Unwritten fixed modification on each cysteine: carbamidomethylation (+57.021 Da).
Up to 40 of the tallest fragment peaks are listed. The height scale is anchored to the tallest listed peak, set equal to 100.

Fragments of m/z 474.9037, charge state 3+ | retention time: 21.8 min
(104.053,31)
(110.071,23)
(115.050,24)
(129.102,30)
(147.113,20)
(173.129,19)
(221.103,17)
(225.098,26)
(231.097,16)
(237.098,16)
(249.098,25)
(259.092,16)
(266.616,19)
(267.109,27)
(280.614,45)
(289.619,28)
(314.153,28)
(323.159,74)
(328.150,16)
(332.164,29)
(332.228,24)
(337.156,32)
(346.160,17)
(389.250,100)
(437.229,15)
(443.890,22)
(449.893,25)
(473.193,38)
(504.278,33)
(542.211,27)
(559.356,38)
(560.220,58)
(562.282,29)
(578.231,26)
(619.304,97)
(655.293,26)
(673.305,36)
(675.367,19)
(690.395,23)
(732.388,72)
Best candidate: EHSHSLLDDK(gg)K
Match confidence: very likely, 95%
Alternatives: nothing close
Theoretical neutral mass: 1421.6899 Da
Mass error: -0.4 ppm
Matched intensity: 58%
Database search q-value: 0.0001
Source protein: Regulator of G-protein signaling 1 (Rgs1, Q9JL25)
Location: 28-38
Organism: Mus musculus
Residues whose order the peaks leave open: E1-H2, S3-S5
Ion assignments:
y1 +K	147.113
y2 +K(gg)	389.250
y3 +D	504.278
y4 +D	619.304
y5 +L	732.388
b2 +EH	267.109
b5 +SHS	578.231
b5^2	289.619
b6^2 +L	346.160
y1-H2O	129.102
b2-H2O	249.098
b4-H2O	473.193
b4-H2O^2	237.098
b5-H2O	560.220
b5-H2O^2	280.614
b6-H2O	673.305
b6-H2O^2	337.156
internal HS	225.098
imm H	110.071

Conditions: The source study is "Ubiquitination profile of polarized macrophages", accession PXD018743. The sample is from Mus musculus. Sample details: material: macrophages; treatment: vehicle (PBS); extract: K-ε-GG ubiquitin remnant peptide enrichment. Proteins were cut into peptides with trypsin. Mass spectrometer: Q Exactive. Fragmentation method: HCD.